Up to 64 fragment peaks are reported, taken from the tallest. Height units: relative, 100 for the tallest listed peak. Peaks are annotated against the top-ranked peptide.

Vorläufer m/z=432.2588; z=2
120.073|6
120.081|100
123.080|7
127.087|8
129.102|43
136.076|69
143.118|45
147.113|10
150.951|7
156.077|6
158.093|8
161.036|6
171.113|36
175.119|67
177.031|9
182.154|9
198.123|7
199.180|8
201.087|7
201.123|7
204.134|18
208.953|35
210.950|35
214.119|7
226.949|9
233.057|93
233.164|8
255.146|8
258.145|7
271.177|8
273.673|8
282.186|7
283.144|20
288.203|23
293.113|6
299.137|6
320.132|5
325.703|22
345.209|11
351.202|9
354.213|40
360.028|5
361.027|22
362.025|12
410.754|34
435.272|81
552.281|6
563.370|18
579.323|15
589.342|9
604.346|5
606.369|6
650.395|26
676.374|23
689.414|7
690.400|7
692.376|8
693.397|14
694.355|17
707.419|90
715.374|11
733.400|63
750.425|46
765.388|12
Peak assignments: none made
Best match: no confident match
Precursor neutral mass: 862.503 Da

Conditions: Cleavage enzyme: trypsin.